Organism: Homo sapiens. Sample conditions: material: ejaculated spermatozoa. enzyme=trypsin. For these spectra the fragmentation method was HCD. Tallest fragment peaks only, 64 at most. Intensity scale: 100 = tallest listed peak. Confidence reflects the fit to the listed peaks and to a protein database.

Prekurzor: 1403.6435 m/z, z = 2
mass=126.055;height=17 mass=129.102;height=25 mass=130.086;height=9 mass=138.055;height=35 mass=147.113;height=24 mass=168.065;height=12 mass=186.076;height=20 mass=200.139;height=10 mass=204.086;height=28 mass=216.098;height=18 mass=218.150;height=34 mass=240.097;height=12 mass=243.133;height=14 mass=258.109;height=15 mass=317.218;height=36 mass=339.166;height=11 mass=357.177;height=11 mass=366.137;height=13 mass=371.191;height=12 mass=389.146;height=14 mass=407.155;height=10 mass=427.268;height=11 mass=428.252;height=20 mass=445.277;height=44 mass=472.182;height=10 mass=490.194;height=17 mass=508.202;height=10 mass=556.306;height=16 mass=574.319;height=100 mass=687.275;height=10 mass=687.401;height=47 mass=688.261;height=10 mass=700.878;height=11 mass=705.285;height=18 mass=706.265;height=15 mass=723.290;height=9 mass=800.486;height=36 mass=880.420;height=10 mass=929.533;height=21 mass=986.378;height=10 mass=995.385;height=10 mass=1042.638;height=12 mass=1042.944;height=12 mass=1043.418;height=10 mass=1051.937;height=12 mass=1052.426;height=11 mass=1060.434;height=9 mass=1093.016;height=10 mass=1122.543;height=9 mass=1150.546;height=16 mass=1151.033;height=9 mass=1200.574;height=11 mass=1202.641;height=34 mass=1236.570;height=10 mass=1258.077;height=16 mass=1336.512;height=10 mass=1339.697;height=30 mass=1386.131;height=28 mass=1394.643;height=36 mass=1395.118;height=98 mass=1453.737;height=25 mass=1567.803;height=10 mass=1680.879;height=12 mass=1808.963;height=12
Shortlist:
- EYNTNTC[+57.0215]DQNLNHC[+57.0215]LELIEQVAK - 0.99
Modified residues: carbamidomethylation on C7 and carbamidomethylation on C14
Formula: C116H184N34O43S2
Precursor mass error: +0.9 ppm
Share of listed intensity explained: 73%
Source protein: Mitochondria-eating protein (SPATA18, Q8TC71)
Location: 27-49
Fragment assignments: {"574.319": "y5", "1395.118": "precursor-NH3++", "687.401": "y6", "445.277": "y4", "1394.643": "precursor-H2O++", "317.218": "y3", "800.486": "y7", "218.150": "y2", "1202.641": "y10", "1339.697": "y11", "129.102": "y1-H2O", "1453.737": "y12", "147.113": "y1", "929.533": "y8", "428.252": "y4-NH3", "705.285": "b6-H2O", "216.098": "int(NT)", "490.194": "b4-H2O", "556.306": "y5-H2O", "258.109": "int(EQ)", "706.265": "b6-NH3", "389.146": "b3-H2O", "243.133": "int(LE)", "1051.937": "b17-NH3++", "240.097": "int(EQ-H2O)", "1680.879": "y14", "371.191": "int(IEQ)", "1200.574": "y20++", "427.268": "y4-H2O", "357.177": "int(EQV)", "339.166": "int(EQV-H2O)", "200.139": "y2-H2O", "407.155": "b3", "508.202": "b4", "995.385": "b16-NH3++", "1336.512": "b11-NH3", "1093.016": "y18++", "723.290": "b6", "1060.434": "b17++", "130.086": "y1-NH3"}